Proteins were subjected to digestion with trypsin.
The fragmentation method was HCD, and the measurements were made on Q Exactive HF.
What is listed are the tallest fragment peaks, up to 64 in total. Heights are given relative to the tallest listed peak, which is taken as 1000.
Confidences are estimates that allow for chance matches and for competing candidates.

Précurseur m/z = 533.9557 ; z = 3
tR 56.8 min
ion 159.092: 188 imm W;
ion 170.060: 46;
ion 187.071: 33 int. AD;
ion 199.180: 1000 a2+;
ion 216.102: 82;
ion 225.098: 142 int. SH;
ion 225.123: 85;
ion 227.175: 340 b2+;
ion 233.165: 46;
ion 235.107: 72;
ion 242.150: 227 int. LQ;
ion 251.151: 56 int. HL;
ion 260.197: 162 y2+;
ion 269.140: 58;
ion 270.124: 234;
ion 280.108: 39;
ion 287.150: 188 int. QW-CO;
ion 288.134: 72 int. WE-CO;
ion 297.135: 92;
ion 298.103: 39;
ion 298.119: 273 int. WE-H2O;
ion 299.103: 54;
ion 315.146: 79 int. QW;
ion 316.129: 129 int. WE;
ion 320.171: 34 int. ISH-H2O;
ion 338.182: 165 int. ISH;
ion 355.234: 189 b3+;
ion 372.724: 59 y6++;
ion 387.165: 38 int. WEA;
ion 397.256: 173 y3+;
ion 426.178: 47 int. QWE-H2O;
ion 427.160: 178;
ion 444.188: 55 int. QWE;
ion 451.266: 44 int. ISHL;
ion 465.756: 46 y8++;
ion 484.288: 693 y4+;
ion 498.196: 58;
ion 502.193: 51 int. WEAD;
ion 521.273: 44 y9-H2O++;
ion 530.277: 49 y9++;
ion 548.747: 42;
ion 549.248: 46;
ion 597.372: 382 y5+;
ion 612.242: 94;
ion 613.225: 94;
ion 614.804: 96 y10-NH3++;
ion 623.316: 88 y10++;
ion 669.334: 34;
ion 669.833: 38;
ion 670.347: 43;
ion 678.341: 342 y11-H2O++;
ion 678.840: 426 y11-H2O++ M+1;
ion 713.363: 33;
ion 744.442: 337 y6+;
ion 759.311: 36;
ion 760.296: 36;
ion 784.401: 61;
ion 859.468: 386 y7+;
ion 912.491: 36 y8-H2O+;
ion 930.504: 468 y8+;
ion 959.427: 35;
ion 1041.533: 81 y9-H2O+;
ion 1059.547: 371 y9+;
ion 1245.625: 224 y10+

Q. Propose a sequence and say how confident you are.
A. ILQWEADFISHLK
Match confidence: confident
Alternative assignments: n/a

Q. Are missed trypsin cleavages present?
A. No site was missed.

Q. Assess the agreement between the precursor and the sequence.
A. That is an error of -0.3 ppm, since the calculated m/z is 533.9558.

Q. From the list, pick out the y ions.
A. y2, y3, y4, y5, y6, y7, y8, y9 and y10.

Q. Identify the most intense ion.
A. Identity of m/z 199.180: a2+ - the first 2 residues (IL), charge 1+, minus CO.